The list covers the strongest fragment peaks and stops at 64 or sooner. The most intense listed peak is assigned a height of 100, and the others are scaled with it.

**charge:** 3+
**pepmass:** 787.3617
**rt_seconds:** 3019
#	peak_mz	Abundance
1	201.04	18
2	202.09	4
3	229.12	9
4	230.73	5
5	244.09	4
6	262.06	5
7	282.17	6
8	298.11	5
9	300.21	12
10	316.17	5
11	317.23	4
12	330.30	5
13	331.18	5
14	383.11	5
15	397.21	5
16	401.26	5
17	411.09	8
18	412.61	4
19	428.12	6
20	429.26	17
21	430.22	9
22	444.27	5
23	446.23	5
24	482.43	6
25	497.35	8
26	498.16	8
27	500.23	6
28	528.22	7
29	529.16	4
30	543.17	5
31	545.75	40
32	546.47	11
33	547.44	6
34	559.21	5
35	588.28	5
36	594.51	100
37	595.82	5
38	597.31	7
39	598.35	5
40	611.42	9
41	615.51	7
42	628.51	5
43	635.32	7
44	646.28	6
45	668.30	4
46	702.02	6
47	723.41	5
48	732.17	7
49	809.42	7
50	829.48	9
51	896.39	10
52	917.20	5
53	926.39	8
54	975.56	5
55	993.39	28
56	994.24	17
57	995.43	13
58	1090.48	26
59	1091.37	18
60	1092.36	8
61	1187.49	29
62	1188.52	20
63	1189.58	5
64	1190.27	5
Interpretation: SLVEVSIGGESDPPPSSSGSGGDDK
Conf.: 99%
Other possibilities: none in contention
Chemical formula: C96H154N26O43
Precursor mass error: -1.3 ppm
Explained intensity: 61%
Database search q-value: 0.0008
Fragment annotation:
b(2) 201.04
y(2)-H2O 244.09
y(2) 262.06
b(3)-H2O 282.17
b(3) 300.21
a(4) 401.26
b(4) 429.26
y(11)(2+) 497.35
b(5) 528.22
y(12)(2+) 545.75
y(13)(2+) 594.51
b(6)-H2O 597.31
y(7) 635.32
y(9) 809.42
y(10) 896.39
b(20)-H2O(2+) 926.39
y(11) 993.39
y(11)+i 994.24
y(12) 1090.48
y(12)+i 1091.37
y(13) 1187.49
y(13)+i 1188.52

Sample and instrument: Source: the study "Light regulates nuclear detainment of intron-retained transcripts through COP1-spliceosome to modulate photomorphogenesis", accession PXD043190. Species sampled: Arabidopsis thaliana. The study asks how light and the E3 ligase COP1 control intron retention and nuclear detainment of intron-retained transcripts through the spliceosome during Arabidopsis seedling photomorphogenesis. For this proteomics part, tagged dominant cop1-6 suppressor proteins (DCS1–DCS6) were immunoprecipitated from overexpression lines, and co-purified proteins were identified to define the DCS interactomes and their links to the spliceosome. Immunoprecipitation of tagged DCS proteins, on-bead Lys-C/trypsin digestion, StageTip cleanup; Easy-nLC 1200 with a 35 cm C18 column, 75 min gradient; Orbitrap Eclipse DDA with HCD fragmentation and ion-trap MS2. Recorded for this sample: genotype: DCS6 overexpression (YFP tag); treatment: immunoprecipitation bait DCS6 (YFP tag). Proteins were proteolysed with trypsin. Fragmented using HCD. Fragments were measured at unit resolution, so match them within 0.5 m/z.